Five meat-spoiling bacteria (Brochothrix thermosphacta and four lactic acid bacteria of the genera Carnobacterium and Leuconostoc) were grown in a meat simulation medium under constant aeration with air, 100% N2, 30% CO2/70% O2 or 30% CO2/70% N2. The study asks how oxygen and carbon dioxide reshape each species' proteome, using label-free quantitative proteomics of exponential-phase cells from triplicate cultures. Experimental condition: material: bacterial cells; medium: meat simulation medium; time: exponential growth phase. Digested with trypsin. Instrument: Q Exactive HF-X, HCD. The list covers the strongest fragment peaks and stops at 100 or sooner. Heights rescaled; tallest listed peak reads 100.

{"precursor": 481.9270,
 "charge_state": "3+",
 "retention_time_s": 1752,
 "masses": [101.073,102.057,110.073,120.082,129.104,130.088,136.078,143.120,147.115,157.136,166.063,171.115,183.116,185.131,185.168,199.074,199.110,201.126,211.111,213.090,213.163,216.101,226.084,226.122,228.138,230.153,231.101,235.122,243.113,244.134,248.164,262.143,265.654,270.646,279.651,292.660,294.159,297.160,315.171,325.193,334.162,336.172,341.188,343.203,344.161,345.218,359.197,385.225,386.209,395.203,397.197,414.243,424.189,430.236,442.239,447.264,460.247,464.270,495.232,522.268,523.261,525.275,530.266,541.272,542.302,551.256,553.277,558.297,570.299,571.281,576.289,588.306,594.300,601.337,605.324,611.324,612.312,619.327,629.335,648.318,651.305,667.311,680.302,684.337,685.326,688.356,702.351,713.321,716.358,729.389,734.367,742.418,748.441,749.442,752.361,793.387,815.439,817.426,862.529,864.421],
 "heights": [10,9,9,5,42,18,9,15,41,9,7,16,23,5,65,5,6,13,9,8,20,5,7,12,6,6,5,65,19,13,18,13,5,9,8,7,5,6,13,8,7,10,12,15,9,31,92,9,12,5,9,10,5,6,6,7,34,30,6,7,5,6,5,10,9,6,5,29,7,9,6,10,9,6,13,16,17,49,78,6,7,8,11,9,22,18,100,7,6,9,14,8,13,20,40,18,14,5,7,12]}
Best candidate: DKVSQAINQTPDK
Assignment confidence: very strong, 99%
Molecular formula: C60H102N18O23 | Calculated monoisotopic mass: 1442.7365 Da | Matched intensity: 46% | Protein: Flavocytochrome c (CKN69_03050, A0A5F0MG62) | Order not fixed by the main ion series: D1-K2
Ion assignments:
immonium Q	101.073
y1-H2O	129.104
y1-NH3	130.088
y1	147.115
b2-H2O	226.122
b2	244.134
y2	262.143
b5-H2O++	270.646
b5++	279.651
b6++	315.171
b3-H2O	325.193
y3-H2O	341.188
b3	343.203
NQT internal	344.161
y3	359.197
VSQA internal	386.209
b4	430.236
y4-H2O	442.239
y4	460.247
b5-NH3	541.272
b5	558.297
y5-H2O	570.299
y5-NH3	571.281
y5	588.306
a6	601.337
b6-H2O	611.324
b6-NH3	612.312
b6	629.335
y6-H2O	684.337
y6-NH3	685.326
y6	702.351
b7	742.418
y7	815.439